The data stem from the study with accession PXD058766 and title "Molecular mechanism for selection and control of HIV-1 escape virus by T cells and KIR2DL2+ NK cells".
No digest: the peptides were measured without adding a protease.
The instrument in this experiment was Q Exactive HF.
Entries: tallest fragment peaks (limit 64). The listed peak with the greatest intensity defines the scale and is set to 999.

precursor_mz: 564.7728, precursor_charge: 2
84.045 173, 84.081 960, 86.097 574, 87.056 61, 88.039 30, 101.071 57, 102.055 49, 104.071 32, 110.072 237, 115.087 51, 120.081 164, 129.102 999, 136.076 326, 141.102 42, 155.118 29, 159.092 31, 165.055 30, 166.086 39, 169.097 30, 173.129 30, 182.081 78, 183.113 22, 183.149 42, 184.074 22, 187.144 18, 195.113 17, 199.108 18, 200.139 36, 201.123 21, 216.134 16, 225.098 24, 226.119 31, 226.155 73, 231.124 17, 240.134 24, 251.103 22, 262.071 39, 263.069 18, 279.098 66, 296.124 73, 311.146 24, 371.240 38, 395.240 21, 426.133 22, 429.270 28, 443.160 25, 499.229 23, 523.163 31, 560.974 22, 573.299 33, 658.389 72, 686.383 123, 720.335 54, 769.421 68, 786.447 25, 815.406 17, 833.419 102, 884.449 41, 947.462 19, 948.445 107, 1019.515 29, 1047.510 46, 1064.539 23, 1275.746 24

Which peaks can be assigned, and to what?
182.081 → y1 +Y
296.124 → y2 +N
443.160 → y3 +M[Oxidation]
371.240 → b3 +ITR
573.299 → b5 +DS
686.383 → b6 +I
833.419 → b7 +M[Oxidation]
947.462 → b8 +N
279.098 → y2-NH3
426.133 → y3-NH3
499.229 → y8-H2O 2+
769.421 → b7-CH4SO
815.406 → b7-H2O
187.144 → a2
658.389 → a6
86.097 → imm(L/I)
87.056 → imm(N)
88.039 → imm(D)
136.076 → imm(Y)

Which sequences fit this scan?
ITRDSIM[Oxidation]NY
Assignment confidence: near certain
Competing matches: none

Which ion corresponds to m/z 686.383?
m/z 686.383 is identified as b6, representing the first 6 residues (ITRDSI), charge 1+.

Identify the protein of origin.
Peroxisomal carnitine O-octanoyltransferase (CROT, Q9UKG9, Homo sapiens), residues 171 to 179.

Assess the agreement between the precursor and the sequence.
Referenced to the computed m/z of 564.7713, the error is +2.6 ppm.

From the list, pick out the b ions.
b3, b5, b6, b7 and b8.